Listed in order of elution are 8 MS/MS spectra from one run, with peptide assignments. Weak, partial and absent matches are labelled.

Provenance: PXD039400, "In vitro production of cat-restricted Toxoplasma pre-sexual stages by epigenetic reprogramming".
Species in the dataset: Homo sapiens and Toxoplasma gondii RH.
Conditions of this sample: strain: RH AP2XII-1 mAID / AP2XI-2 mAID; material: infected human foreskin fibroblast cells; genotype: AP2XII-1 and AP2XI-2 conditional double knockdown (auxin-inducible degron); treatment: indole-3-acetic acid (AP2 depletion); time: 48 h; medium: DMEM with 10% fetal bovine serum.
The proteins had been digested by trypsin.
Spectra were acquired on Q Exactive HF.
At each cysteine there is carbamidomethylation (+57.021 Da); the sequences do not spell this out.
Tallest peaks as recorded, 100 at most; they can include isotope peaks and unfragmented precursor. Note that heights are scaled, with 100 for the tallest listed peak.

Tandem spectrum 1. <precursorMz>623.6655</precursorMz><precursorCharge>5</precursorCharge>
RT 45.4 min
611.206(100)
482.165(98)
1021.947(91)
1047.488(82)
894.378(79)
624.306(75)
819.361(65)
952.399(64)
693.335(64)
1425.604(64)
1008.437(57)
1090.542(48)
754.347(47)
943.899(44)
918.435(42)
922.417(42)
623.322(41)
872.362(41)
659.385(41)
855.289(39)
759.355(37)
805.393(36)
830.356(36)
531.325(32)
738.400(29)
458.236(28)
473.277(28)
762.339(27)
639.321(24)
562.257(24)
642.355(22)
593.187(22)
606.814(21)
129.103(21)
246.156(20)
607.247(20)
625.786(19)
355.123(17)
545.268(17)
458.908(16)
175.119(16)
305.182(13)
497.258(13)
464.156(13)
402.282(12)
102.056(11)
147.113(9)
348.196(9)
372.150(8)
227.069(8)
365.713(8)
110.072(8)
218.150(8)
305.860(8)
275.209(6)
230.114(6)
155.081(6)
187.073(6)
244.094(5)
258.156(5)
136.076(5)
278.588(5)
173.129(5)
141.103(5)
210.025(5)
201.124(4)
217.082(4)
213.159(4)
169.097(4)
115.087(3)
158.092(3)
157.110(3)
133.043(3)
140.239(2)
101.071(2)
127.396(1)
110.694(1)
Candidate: HGDGDEEDSVDRGEACEEGRPTENPASAK
Reliability: 90%
Share of listed intensity explained: 21%
Bonds covered: 7 of 28
Peak annotations:
102.056 → immonium E
110.072 → immonium H
129.103 → y1-H2O
133.043 → immonium C(cam)
147.113 → y1
201.124 → y2-NH3
218.150 → y2
230.114 → int. ASA
305.182 → y3
458.236 → int. SVDR
464.156 → b5-H2O
473.277 → y5
482.165 → b5
611.206 → b6
693.335 → y13²⁺

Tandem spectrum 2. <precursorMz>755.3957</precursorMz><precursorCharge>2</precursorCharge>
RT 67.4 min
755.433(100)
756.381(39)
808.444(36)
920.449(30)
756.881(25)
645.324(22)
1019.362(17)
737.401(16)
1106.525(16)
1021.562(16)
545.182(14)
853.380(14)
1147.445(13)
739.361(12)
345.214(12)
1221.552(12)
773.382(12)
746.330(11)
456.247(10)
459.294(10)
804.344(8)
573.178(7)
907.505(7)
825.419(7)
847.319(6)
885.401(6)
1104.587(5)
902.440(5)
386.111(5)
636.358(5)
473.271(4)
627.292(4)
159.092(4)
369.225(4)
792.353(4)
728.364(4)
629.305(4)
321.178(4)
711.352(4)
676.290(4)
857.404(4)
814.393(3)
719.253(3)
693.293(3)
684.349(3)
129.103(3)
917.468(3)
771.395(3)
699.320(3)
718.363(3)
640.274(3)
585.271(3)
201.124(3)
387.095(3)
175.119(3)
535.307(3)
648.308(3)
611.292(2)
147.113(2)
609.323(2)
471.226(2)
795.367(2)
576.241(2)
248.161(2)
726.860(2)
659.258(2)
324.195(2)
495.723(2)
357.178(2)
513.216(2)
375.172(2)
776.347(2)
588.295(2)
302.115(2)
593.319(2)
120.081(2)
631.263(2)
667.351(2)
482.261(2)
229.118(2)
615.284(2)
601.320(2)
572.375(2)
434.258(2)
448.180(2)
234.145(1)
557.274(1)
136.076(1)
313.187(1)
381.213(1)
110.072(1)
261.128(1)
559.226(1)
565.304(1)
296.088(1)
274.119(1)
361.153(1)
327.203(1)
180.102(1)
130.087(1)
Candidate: EVLM(ox)NVATTTISSK
Reliability: 99%
Share of listed intensity explained: 20%
Bonds covered: 11 of 13
Peak annotations:
129.103 → y1-H2O
130.087 → y1-NH3
147.113 → y1
201.124 → a2
229.118 → b2
234.145 → y2
321.178 → y3
324.195 → b3-H2O
361.153 → int. M(ox)NV
375.172 → int. LM(ox)N
434.258 → y4
471.226 → b4-H2O
535.307 → y5
585.271 → b5-H2O
636.358 → y6
684.349 → b6-H2O
737.401 → y7
773.382 → b7
808.444 → y8
857.404 → b8-NH3
907.505 → y9
1021.562 → y10
1104.587 → y11-CH4SO
Probably co-isolated: QCDWFQGDQPTK (2+), giving y2 248.161, y3 345.214, y4 473.271, y5 588.295, y6 645.324, y8 920.449, y9 1106.525, y10 1221.552

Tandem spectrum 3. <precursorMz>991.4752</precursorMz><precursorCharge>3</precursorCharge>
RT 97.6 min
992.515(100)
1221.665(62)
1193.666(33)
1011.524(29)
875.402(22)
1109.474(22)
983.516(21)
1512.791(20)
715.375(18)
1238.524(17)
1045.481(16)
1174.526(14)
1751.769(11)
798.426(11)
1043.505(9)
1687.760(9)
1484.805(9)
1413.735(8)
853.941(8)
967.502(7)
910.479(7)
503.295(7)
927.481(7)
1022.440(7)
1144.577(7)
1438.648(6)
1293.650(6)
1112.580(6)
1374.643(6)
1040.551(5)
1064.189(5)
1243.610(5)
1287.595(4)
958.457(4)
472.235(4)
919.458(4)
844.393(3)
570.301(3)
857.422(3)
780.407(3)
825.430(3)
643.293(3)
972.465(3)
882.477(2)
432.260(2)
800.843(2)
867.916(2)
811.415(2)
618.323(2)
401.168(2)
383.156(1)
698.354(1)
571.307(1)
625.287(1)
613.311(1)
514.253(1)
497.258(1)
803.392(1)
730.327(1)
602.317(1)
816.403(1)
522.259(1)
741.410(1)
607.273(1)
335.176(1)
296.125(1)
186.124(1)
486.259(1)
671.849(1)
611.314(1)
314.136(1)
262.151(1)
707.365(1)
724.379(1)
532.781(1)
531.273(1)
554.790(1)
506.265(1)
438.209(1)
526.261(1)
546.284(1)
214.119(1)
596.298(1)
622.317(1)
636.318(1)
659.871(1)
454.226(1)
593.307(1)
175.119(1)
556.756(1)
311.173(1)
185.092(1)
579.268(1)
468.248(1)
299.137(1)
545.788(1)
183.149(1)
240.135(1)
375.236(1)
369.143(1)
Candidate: NVAERPGSVTPLPSESLESM(ox)CPDAGLSR
Reliability: 99%
Share of listed intensity explained: 53%
Bonds covered: 21 of 27
Peak annotations:
175.119 → y1
185.092 → int. PS
186.124 → a2
214.119 → b2
262.151 → y2
296.125 → int. PSE-H2O
314.136 → int. PSE
375.236 → y3
401.168 → int. PSES
432.260 → y4
438.209 → y8²⁺
497.258 → b10-H2O²⁺
503.295 → y5
506.265 → b10²⁺
514.253 → int. PSESL
545.788 → b11-H2O²⁺
546.284 → b11-NH3²⁺
554.790 → b11²⁺
570.301 → b5
571.307 → b5 M+1
618.323 → y6
643.293 → int. PSESLE
659.871 → b13²⁺
698.354 → y7-NH3
715.375 → y7
724.379 → b7
811.415 → b8
875.402 → y8
882.477 → a9
910.479 → b9
972.465 → y18-H2O²⁺
1011.524 → b10
1022.440 → y9
1045.481 → y10-CH4SO
1109.474 → y10
1174.526 → y11-CH4SO
1193.666 → a12
1221.665 → b12
1238.524 → y11
1374.643 → y13-CH4SO
1438.648 → y13
1687.760 → y16-CH4SO
1751.769 → y16

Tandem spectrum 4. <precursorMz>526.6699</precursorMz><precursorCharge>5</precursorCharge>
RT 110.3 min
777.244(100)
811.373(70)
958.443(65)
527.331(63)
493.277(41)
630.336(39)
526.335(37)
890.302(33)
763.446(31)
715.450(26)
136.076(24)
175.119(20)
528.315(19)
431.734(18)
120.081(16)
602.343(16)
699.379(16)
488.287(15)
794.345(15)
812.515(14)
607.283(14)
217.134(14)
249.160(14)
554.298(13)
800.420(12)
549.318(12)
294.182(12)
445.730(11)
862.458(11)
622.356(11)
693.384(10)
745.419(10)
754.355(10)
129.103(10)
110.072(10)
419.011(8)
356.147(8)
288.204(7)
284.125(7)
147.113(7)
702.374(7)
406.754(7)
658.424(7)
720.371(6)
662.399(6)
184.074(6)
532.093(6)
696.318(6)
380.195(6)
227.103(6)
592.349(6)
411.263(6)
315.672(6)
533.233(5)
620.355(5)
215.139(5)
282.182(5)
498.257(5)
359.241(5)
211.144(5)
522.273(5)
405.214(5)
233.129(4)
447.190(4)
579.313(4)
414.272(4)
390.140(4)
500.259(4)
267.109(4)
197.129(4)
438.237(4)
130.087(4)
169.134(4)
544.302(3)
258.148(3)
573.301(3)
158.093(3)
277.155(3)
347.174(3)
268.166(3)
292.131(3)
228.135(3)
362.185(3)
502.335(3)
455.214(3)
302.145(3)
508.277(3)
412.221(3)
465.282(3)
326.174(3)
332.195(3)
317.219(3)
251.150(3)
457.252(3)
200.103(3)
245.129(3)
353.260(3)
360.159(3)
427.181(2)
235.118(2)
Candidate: HELLHPYPVM(ox)TEKPGEYVAQFK
Reliability: 90%
Share of listed intensity explained: 20%
Bonds covered: 8 of 21
Peak annotations:
110.072 → immonium H
120.081 → immonium F
129.103 → y1-H2O
130.087 → y1-NH3
136.076 → immonium Y
147.113 → y1
267.109 → b2
277.155 → y2-NH3
294.182 → y2
315.672 → b5²⁺
362.185 → b3-H2O
380.195 → b3
405.214 → y3-NH3
445.730 → b7²⁺
465.282 → a4
493.277 → b4
592.349 → y5
602.343 → a5
630.336 → b5

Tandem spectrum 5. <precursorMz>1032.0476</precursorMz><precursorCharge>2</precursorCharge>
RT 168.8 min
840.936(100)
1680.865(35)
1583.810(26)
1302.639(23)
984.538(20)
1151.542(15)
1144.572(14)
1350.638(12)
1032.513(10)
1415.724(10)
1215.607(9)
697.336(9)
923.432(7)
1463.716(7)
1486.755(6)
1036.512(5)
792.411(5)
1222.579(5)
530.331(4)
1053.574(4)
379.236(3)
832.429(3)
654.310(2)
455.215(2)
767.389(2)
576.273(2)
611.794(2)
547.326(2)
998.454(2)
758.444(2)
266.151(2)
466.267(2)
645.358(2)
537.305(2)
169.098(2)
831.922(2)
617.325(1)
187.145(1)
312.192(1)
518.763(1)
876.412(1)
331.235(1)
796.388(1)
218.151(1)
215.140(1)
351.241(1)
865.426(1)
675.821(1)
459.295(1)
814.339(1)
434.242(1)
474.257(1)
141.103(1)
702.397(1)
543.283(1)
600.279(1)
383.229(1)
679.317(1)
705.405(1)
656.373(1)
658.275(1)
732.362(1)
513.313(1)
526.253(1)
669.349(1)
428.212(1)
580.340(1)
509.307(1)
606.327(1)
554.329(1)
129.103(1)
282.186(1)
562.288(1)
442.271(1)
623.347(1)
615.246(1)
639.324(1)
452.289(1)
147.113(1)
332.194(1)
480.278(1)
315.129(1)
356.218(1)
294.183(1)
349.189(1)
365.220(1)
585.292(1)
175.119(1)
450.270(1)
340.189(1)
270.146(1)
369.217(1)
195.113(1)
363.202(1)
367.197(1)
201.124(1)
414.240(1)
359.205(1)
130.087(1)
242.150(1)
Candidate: TLPAPPALSACPELDAQIAK
Reliability: 99%
Share of listed intensity explained: 73%
Bonds covered: 17 of 19
Peak annotations:
129.103 → y1-H2O
130.087 → y1-NH3
141.103 → int. PA-CO
147.113 → y1
169.098 → int. PA
187.145 → a2
195.113 → int. PP
201.124 → y2-NH3
215.140 → b2
218.151 → y2
242.150 → int. QI
266.151 → int. PAP
294.183 → b3-H2O
312.192 → b3
315.129 → int. DAQ
331.235 → y3
340.189 → int. PEL
363.202 → int. PAPP
365.220 → b4-H2O
379.236 → int. LPAP
383.229 → b4
428.212 → int. LDAQ
434.242 → int. PAPPA
442.271 → y4-NH3
452.289 → a5
455.215 → int. PELD
459.295 → y4
466.267 → int. PPALS
480.278 → b5
526.253 → int. PELDA
530.331 → y5
537.305 → int. PPALSA
547.326 → int. PAPPAL
600.279 → int. PALSAC
645.358 → y6
654.310 → int. PELDAQ
758.444 → y7
792.411 → y15²⁺
832.429 → y16-NH3²⁺
840.936 → y16²⁺
984.538 → y9
1144.572 → y10
1215.607 → y11
1302.639 → y12
1415.724 → y13
1486.755 → y14
1583.810 → y15
1680.865 → y16

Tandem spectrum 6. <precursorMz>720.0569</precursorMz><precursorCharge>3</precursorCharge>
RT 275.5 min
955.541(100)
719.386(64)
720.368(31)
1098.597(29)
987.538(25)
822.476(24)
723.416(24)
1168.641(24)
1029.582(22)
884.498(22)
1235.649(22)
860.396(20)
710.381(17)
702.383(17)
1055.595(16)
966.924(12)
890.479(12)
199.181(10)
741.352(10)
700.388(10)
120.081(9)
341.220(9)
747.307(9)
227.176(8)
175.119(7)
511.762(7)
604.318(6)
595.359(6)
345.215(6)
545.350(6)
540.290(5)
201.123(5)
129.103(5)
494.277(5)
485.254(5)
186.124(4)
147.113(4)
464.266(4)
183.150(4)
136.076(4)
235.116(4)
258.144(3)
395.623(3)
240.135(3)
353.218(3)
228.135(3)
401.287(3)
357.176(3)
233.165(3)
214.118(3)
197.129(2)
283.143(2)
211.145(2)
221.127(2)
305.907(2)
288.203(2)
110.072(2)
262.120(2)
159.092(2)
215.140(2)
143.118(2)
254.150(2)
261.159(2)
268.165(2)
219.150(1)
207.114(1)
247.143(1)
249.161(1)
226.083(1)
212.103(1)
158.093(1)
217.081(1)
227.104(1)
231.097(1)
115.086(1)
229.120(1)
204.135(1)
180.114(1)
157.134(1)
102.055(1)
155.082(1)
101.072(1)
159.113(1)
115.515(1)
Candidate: LLNVFSMNANVAALAFHPTK
Reliability: 90%
Share of listed intensity explained: 30%
Bonds covered: 8 of 19
Peak annotations:
110.072 → immonium H
120.081 → immonium F
129.103 → y1-H2O
147.113 → y1
199.181 → a2
227.176 → b2
341.220 → b3
345.215 → y3
464.266 → y4-H2O
700.388 → y6
884.498 → y8
955.541 → y9
1168.641 → y11

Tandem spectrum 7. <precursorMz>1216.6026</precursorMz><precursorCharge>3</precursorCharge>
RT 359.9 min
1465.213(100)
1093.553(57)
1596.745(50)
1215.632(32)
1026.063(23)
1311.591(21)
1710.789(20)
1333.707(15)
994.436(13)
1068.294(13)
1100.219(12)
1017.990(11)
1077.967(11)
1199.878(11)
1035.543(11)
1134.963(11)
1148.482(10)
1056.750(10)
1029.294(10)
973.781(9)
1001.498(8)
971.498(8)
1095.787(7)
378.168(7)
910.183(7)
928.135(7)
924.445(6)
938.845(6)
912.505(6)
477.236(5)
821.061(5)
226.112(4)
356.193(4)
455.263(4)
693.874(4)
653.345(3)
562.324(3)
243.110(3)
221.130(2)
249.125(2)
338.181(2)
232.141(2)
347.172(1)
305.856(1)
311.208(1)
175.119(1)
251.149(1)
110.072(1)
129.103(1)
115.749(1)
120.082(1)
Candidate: TFEVLEPLKDLCNLEHLGLDMSPISNQSEYR
Reliability: 60%
Runners-up: none of these, 40%
Peak annotations:
110.072 → immonium H
120.082 → immonium F
175.119 → y1
221.130 → a2
249.125 → b2
338.181 → y2
378.168 → b3
477.236 → b4
1311.591 → y11
1465.213 → y25²⁺
1596.745 → y14

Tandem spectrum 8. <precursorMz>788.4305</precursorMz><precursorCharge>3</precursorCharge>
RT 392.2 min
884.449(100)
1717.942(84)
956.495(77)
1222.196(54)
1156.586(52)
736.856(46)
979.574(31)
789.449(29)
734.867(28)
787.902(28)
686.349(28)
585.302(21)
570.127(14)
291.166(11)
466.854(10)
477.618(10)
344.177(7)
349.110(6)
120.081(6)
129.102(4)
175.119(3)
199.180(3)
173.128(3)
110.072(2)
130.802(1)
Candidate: LPEQTLMAPLLSLAQATFFSGK
Reliability: 90%
Share of listed intensity explained: 45%
Bonds covered: 6 of 21
Peak annotations:
120.081 → immonium F
129.102 → y1-H2O
291.166 → y3
585.302 → y5
686.349 → y6
884.449 → b8
956.495 → y9
1156.586 → y11